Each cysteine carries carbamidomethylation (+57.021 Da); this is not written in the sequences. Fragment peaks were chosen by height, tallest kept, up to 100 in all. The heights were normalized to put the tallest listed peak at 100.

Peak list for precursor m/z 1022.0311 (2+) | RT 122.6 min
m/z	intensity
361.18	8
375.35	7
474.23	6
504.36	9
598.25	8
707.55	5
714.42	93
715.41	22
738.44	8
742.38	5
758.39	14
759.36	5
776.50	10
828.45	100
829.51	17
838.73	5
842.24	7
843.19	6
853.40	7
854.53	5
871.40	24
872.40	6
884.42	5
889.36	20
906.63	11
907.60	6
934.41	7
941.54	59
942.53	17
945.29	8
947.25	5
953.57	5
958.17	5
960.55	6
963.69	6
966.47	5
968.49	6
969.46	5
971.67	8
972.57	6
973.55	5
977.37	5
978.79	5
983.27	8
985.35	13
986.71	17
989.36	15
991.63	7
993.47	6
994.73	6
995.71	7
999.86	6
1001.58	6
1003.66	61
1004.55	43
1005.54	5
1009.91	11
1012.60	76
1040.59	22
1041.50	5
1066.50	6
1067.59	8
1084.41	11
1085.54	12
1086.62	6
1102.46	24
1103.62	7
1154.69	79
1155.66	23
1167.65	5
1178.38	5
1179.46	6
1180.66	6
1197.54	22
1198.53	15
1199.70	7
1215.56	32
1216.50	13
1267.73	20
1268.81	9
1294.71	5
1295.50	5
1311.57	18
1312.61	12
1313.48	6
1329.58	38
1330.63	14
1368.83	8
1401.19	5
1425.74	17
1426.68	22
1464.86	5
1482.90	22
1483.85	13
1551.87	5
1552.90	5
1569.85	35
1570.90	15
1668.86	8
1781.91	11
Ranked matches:
1. CAEISGGTINVLNPLEISR, probability 0.99
Mods: only the fixed ones
Molecular formula: C86H147N25O30S
Calculated mass: 2042.0466 Da
Precursor mass error: +0.5 ppm
Explained intensity: 70%
Fragment ions:
361.18 b3
375.35 y3
474.23 b4
504.36 y4
714.42 y6
715.41 y6 isotope
758.39 b8-H2O
759.36 b8-H2O isotope
776.50 y15-H2O++ or b8
828.45 y7
829.51 y7 isotope
871.40 b9-H2O
872.40 b9-H2O isotope
889.36 b9
906.63 y17++
941.54 y8
942.53 y8 isotope
985.35 b10-H2O
1012.60 precursor-H2O++
1040.59 y9
1041.50 y9 isotope
1084.41 b11-H2O
1085.54 b11-NH3
1086.62 b11-NH3 isotope
1102.46 b11
1103.62 b11 isotope
1154.69 y10
1155.66 y10 isotope
1197.54 b12-H2O
1215.56 b12
1216.50 b12 isotope
1267.73 y11
1268.81 y11 isotope
1311.57 b13-H2O
1329.58 b13
1330.63 b13 isotope
1368.83 y12
1425.74 y13
1426.68 b14
1464.86 y14-H2O
1482.90 y14
1483.85 y14 isotope
1551.87 y15-H2O
1569.85 y15
1570.90 y15 isotope
1668.86 b16
1781.91 b17

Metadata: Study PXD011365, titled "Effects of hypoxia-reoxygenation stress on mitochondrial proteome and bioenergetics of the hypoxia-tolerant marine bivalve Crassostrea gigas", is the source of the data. Biological source: Magallana gigas. The sample: material: gill mitochondria; extract: phosphoprotein-enriched mitochondrial proteins. Digested with trypsin. Note that fragmentation was by CID. Low-resolution MS/MS; allow 0.5 m/z on fragment masses.